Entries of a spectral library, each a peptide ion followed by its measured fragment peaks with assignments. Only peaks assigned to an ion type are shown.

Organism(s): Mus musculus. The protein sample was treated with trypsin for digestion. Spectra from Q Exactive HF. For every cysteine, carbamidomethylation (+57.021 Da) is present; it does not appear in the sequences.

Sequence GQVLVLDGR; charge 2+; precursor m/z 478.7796
101.072/5 "imm(Q)"
169.061/47 "b2-NH3"
175.120/25 "y1"
185.165/21 "VL-CO internal"
186.088/96 "b2"
213.160/19 "VL internal"
215.114/6 "y2-NH3"
232.141/100 "y2"
257.161/2 "a3"
268.133/2 "b3-NH3"
280.166/2 "y5(2+)"
285.157/18 "b3"
312.229/3 "VLV internal"
330.141/7 "y3-NH3"
347.167/3 "y3"
443.226/6 "y4-NH3"
460.252/20 "y4"
559.321/46 "y5"
672.404/67 "y6"
771.473/41 "y7"
Assignment confidence: 99%

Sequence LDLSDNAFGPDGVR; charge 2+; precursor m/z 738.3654
120.081/28 "imm(F)"
158.094/11 "y1-NH3"
175.120/27 "y1"
186.087/8 "NA internal"
201.123/34 "a2"
213.085/4 "PD internal"
219.114/3 "AF internal"
229.118/40 "b2"
230.077/3 "DN internal"
301.116/3 "DNA internal"
331.209/100 "y3"
333.159/2 "NAF internal"
369.175/3 "PDGV internal"
388.149/6 "SDNA internal"
543.285/15 "y5"
583.284/11 "y6-NH3"
600.311/83 "y6"
730.358/4 "y7-NH3"
747.379/92 "y7"
818.420/37 "y8"
932.456/41 "y9"
1047.485/19 "y10"
1134.523/39 "y11"
Assignment confidence: 90%

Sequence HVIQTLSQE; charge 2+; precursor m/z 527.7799
101.071/28 "imm(Q)"
102.055/39 "imm(E)"
110.072/75 "imm(H)"
130.050/44 "y1-H2O"
148.061/95 "y1"
209.140/69 "a2"
237.135/92 "b2"
258.109/52 "y2-H2O"
259.091/52 "y2-NH3"
332.208/62 "b3-H2O"
346.123/25 "y3-NH3"
350.218/42 "b3"
478.280/27 "b4"
561.317/100 "b5-H2O"
579.326/50 "b5"
Assignment confidence: 98%

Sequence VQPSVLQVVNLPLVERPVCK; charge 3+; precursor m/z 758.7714
101.071/6 "imm(Q)"
129.102/13 "y1-H2O"
130.086/6 "y1-NH3"
147.113/7 "y1"
211.108/18 "b2-NH3"
228.135/31 "b2"
266.150/22 "PSV-H2O internal"
284.162/23 "PSV internal"
307.141/11 "y2"
313.187/7 "VVN internal"
341.220/10 "VLQ internal"
397.244/10 "PSVL internal"
424.254/4 "VNLP internal"
438.271/7 "NLPL internal"
525.303/13 "PSVLQ internal"
595.359/3 "PLVER internal"
624.373/11 "b6"
659.367/8 "y5"
788.402/9 "y6"
887.484/12 "y7"
1000.565/4 "y8"
1097.614/100 "y9"
1210.688/3 "y10"
1306.715/29 "y11-H2O"
1324.744/20 "y11"
1423.815/18 "y12"
Assignment confidence: 95%